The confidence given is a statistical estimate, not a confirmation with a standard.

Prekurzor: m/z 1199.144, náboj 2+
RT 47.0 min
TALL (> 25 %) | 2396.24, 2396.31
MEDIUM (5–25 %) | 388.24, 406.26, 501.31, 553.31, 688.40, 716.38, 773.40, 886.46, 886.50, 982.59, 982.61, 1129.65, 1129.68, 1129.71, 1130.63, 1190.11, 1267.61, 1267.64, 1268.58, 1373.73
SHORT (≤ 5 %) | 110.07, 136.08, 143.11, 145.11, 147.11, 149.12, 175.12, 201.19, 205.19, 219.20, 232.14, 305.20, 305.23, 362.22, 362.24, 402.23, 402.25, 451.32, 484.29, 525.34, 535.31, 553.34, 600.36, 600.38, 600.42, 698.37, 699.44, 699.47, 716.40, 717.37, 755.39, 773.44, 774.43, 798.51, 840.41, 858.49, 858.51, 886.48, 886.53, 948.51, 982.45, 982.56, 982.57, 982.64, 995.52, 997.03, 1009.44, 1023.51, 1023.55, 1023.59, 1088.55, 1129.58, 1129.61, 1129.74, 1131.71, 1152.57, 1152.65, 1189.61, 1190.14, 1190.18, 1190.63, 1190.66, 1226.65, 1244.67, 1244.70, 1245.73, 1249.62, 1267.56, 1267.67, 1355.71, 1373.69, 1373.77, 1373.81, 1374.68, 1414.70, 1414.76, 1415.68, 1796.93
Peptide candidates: {"[iTRAQ8plex]-TFYGLHEDFPSVVVVGLGR with an M+1 precursor": 0.99}
Elemental formula: C105[13C]7H170N27[15N]O30 | Calculated mass: 2395.2843 Da | Share of listed intensity explained: 43% | Source protein: Cytosol aminopeptidase (LAP3, A0ABI7ZES9) | Position in protein: 85-103 | Species: Felis catus | Order not fixed by the main ion series: P10-S11, G16-L17
Identified fragments:
175.12  y1
232.14  y2
402.25  y4
501.31  y5
600.38  y6
699.44  y7
798.51  y8
982.61  y10
1129.68  y11
1244.70  y12
1373.73  y13
406.26  b1
553.34  b2
716.40  b3
773.40  b4
886.50  b5
1023.55  b6
1267.64  b8
1414.70  b9
1796.93  b13
948.51  b14++
484.29  y5-NH3
1355.71  y13-H2O
535.31  b2-H2O
755.39  b4-H2O
1249.62  b8-H2O
840.41  b12-H2O++
525.34  a2
688.40  a3
1190.14  prec-NH3++
2396.31  prec
110.07  imm(H)
136.08  imm(Y)

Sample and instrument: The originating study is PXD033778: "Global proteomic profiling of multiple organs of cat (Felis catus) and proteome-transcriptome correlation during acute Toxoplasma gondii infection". The sample is from Felis catus. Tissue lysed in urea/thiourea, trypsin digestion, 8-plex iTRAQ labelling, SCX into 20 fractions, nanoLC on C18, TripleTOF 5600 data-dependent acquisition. The sample: time: 7 days post-infection. Protease for the digest: trypsin. Which instrument? TripleTOF 5600.